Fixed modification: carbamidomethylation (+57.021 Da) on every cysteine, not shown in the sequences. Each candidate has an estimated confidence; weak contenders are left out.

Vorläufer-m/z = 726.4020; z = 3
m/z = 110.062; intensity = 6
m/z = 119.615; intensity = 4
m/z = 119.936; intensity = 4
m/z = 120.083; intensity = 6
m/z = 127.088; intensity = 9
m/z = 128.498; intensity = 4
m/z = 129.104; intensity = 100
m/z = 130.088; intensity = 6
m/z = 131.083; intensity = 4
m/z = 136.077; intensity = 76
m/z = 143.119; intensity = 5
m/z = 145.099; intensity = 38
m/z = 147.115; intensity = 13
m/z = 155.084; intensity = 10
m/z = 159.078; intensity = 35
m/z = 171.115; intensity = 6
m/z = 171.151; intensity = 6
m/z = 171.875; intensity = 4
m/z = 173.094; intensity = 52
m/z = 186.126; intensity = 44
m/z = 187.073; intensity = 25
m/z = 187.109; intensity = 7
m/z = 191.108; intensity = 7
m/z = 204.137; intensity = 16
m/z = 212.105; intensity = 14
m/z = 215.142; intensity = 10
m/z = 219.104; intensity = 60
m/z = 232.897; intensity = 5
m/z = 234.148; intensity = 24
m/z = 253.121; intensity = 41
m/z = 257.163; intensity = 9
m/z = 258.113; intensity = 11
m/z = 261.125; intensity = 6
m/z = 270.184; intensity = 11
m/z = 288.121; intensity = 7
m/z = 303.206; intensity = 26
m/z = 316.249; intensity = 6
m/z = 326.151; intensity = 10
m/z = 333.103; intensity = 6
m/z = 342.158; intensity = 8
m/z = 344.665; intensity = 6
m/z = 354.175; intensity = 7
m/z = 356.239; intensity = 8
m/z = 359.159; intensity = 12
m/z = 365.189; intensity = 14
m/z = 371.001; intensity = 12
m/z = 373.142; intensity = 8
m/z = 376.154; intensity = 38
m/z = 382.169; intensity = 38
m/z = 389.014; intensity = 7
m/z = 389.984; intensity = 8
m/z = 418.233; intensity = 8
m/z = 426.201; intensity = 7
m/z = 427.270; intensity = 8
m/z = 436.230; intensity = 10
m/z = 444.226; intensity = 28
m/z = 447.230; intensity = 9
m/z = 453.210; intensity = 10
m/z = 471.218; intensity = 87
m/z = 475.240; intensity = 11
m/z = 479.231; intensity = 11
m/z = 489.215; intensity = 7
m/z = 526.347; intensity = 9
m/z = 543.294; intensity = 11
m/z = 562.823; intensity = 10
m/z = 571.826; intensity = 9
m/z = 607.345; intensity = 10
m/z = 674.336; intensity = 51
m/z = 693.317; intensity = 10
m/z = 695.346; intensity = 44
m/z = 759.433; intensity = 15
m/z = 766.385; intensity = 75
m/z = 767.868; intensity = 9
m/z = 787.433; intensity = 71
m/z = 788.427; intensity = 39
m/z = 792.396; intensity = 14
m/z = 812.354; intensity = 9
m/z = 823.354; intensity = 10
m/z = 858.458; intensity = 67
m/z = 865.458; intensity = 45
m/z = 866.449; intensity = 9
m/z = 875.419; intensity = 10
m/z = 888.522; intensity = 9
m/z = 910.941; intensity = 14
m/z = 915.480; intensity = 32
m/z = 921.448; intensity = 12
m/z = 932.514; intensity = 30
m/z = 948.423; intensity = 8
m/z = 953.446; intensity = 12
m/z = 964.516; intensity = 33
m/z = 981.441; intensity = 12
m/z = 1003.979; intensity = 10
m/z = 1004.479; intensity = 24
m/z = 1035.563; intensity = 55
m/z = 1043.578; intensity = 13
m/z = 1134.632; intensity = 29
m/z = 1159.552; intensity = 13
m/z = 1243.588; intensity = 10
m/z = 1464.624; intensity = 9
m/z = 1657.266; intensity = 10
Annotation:
147.12	y(1)
204.14	y(2)
303.21	y(3)
418.23	y(4)
695.35	y(7)
766.39	y(8)
865.46	y(9)
964.52	y(10)
1035.56	y(11)
1134.63	y(12)
444.23	b(4)
543.29	b(5)
674.34	b(6)
787.43	b(7)
858.46	b(8)
915.48	b(9)
1043.58	b(10)
571.83	b(11)²⁺
607.35	b(12)²⁺
129.10	y(1)-H2O
130.09	y(1)-NH3
186.13	y(2)-H2O
187.11	y(2)-NH3
562.82	b(11)-H2O²⁺
257.16	internal AGK
270.18	internal VAV
288.12	internal ATD
136.08	imm(Y)
Top candidate: RATDVMIAGKVAVVAGYGDVGK [99%]
Precursor mass error: +7.7 ppm; Bond coverage: 16 of 21; From protein: Adenosylhomocysteinase (AHCY, P23526); Position in protein: 205-226; Organism: Homo sapiens; Neutral mass: 2176.184 Da; Order not shown by the fragments: R1-D4, G16-G18

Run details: The sample was obtained from Homo sapiens. The proteins were cleaved with trypsin. Spectra were acquired by HCD fragmentation.